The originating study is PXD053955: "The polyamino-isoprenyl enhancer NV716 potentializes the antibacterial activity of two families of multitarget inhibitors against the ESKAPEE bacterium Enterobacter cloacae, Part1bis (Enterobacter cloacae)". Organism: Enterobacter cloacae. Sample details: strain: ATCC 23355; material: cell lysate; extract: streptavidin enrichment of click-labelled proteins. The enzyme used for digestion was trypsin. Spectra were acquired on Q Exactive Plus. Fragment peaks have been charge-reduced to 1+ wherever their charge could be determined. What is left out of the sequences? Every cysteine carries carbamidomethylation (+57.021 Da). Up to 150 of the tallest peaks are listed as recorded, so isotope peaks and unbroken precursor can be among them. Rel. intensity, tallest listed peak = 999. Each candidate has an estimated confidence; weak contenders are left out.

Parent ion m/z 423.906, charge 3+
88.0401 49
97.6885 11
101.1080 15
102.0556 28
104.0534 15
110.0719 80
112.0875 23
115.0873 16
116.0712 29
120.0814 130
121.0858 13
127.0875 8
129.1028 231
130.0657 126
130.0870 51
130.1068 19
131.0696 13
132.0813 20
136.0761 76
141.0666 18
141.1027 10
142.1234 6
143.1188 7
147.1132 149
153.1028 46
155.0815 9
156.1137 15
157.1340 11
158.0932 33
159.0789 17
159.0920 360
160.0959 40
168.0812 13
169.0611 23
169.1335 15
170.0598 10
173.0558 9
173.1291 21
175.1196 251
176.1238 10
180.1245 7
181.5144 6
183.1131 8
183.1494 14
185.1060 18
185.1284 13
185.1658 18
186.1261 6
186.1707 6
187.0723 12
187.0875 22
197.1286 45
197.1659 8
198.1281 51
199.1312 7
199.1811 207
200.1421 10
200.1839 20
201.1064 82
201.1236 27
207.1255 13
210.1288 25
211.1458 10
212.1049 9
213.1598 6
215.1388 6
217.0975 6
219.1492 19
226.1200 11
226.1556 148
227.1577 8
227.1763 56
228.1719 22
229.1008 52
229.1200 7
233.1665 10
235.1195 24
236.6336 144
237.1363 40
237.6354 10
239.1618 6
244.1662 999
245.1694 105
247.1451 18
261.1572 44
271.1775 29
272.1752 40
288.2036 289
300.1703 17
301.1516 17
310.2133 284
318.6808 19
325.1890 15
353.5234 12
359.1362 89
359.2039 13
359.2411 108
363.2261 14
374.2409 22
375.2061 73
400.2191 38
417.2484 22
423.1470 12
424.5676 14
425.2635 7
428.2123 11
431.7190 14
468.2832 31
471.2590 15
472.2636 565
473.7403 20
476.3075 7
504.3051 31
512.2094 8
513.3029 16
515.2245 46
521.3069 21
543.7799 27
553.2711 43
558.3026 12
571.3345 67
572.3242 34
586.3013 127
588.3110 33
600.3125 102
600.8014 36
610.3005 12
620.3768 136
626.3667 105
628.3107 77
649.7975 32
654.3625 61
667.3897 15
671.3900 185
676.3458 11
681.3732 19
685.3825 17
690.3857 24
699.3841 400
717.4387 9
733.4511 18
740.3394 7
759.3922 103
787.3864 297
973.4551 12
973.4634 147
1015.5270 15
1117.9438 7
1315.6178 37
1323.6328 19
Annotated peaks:
immonium D	88.0401
immonium K	101.1080
immonium M	104.0534
y1-H2O	129.1028
y1-NH3	130.0870
y1-H2O iso1	130.1068
y1	147.1132
immonium W	159.0920
immonium W iso1	160.0959
b2-NH3	211.1458
y2-H2O	226.1556
y2-H2O iso1	227.1577
b2	228.1719
y4++	236.6336
y4++ iso1	237.1363
y4++ iso2	237.6354
y2	244.1662
y2 iso1	245.1694
int(KGD)	301.1516
int(LVP)	310.2133
int(GDW)	359.1362
y3	375.2061
b4	400.2191
y4	472.2636
a5	558.3026
y5	571.3345
b5	586.3013
y6-NH3	667.3897
a6	671.3900
b6-H2O	681.3732
b6	699.3841
Interpretation: VKGDWLVPMPK - 99%
Elemental formula: C60H96N14O14S; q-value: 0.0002; Measured neutral mass: 1268.696 Da; Order taken from the database: V1-K2, G3-D4